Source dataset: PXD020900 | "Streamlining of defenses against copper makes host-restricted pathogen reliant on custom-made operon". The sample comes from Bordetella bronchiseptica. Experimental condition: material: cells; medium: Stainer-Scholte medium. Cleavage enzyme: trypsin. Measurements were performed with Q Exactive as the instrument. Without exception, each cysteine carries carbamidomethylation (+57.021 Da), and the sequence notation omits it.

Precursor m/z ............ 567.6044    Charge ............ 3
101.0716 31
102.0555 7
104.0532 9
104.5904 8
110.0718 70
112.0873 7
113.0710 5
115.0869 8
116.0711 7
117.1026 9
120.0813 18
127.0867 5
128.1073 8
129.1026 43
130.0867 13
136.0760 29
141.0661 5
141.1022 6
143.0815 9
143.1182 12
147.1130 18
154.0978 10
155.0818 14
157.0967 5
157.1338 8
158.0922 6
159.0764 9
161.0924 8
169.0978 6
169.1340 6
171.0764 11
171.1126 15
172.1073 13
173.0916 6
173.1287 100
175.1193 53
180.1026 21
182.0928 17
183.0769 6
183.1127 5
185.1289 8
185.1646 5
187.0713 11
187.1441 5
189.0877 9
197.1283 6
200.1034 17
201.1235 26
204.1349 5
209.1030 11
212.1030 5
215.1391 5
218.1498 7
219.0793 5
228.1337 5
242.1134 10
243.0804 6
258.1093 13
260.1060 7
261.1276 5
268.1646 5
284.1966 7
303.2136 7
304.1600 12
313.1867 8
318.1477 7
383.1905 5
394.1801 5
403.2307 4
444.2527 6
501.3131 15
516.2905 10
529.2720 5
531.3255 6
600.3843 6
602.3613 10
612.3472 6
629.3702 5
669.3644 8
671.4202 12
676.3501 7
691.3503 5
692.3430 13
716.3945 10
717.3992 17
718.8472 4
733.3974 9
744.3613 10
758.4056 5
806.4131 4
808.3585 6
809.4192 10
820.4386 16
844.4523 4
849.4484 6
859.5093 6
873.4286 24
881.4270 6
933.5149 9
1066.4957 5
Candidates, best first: {"TVADALGQHSQAM(ox)AER": 0.90}
Modified residues: oxidation on M13 | Molecular formula: C68H113N23O26S | Theoretical neutral mass: 1699.7948 Da | Precursor error: -2.0 ppm | Bonds covered: 4 of 15 | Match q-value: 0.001 | Protein match: PF05650 domain protein (L490_0892, A0ABR4RH13) | Protein positions: 396-411 | Observed mass: 1699.791 Da
Labelled peaks:
101.0716  Q immonium
102.0555  E immonium
104.0532  M immonium
110.0718  H immonium
112.0873  R-NH3 immonium
158.0922  y1-NH3
173.1287  a2
175.1193  y1
183.1127  b2-H2O
201.1235  b2
258.1093  ADA internal
304.1600  y2
529.2720  y5-CH4SO
744.3613  y7-CH4SO
808.3585  y7
881.4270  y8-CH4SO
1066.4957  y10-CH4SO